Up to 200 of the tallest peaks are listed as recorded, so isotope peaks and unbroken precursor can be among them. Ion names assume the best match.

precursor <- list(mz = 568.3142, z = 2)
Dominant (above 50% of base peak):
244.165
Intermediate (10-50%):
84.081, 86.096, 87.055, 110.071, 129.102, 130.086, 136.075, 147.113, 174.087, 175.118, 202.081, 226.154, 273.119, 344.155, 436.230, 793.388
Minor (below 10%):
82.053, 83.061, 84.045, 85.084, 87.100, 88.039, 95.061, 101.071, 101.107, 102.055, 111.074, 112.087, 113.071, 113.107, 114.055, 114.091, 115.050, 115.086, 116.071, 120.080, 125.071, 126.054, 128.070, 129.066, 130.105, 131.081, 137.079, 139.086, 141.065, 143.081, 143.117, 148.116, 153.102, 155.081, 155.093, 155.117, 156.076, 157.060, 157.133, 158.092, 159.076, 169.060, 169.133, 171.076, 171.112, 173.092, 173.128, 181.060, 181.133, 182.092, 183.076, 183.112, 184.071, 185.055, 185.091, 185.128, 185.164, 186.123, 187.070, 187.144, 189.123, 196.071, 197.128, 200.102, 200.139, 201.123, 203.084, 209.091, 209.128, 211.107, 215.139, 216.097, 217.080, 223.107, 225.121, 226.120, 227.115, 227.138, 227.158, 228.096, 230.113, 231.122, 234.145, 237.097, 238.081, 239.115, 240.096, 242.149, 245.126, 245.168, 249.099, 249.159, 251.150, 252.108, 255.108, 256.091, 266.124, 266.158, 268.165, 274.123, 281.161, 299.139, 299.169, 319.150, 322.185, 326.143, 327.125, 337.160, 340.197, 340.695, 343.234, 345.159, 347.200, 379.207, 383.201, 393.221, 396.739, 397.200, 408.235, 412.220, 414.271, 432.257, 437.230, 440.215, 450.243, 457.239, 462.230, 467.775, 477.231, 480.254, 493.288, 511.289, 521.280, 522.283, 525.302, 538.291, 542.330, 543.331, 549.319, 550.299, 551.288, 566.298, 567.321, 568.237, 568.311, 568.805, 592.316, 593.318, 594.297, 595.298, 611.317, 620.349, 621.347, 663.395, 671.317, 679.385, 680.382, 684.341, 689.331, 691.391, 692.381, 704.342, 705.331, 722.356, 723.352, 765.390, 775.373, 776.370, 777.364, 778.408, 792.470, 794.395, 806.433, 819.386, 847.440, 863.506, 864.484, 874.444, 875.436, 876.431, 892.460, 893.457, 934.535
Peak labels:
  147.113 y1+ +K
  244.165 y2+ +P
  343.234 y3+ +V
  414.271 y4+ +A
  542.330 y5+ +Q
  679.385 y6+ +H
  340.197 y6++
  792.470 y7+ +L
  396.739 y7++
  863.506 y8+ +A
  432.257 y8++
  934.535 y9+ +A
  467.775 y9++
  511.289 y10++ +S
  202.081 b2+ +NS
  273.119 b3+ +A
  344.155 b4+ +A
  457.239 b5+ +L
  594.297 b6+ +H
  722.356 b7+ +Q
  793.388 b8+ +A
  397.200 b8++
  892.460 b9+ +V
  129.102 y1-H2O+
  130.086 y1-NH3+
  226.154 y2-H2O+
  227.138 y2-NH3+
  525.302 y5-NH3+
  184.071 b2-H2O+
  185.055 b2-NH3+
  255.108 b3-H2O+
  256.091 b3-NH3+
  326.143 b4-H2O+
  327.125 b4-NH3+
  440.215 b5-NH3+
  704.342 b7-H2O+
  705.331 b7-NH3+
  776.370 b8-NH3+
  874.444 b9-H2O+
  875.436 b9-NH3+
  87.055 a1+
  174.087 a2+
  245.126 a3+
  568.311 parent++
  115.086 int. AA-CO
  131.081 int. SA-CO
  141.065 int. SA-H2O
  143.081 int. AA
  143.117 int. AV-CO
  157.133 int. AL-CO
  159.076 int. SA
  169.133 int. VP-CO
  171.112 int. AV
  185.128 int. AL
  197.128 int. VP
  200.102 int. QA
  230.113 int. SAA
  251.150 int. LH
  266.124 int. HQ
  268.165 int. AVP
  299.169 int. QAV
  322.185 int. ALH
  337.160 int. HQA
  379.207 int. LHQ
  393.221 int. AALH
  436.230 int. HQAV
  450.243 int. ALHQ
  84.045 Imm-Q-NH3
  84.081 Imm-K-NH3
  86.096 Imm-L/I
  101.071 Imm-Q
  101.107 Imm-K
  110.071 Imm-H
  85.084 Imm-K-NH3 isotope
  87.100 Imm-L/I isotope
  111.074 Imm-H isotope
  130.105 y1-H2O+ isotope
  148.116 y1+ isotope
  203.084 b2+ isotope
  227.158 y2-H2O+ isotope
  245.168 y2+ isotope
  274.123 b3+ isotope
  340.695 y6++ isotope
  345.159 b4+ isotope
  437.230 int. HQAV isotope
  543.331 y5+ isotope
  595.298 b6+ isotope
  680.382 y6+ isotope
  794.395 b8+ isotope
  893.457 b9+ isotope
Match: NSAALHQAVPK [99%]
Modifications: none
Elemental formula: C49H82N16O15
Calculated monoisotopic mass: 1134.6146 Da
Bond coverage: 10 of 10
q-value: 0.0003
From protein: GTPase-activating protein BEM2/IPL2 (BEM2, P39960)
Protein positions: 1753-1763

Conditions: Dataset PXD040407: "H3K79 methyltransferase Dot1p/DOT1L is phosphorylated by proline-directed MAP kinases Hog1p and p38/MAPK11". The analysed material came from Saccharomyces cerevisiae. Peptides analysed by nano-LC-MS/MS with HCD on an Orbitrap (Q Exactive). The protein sample was treated with trypsin for digestion. Run on Q Exactive HF.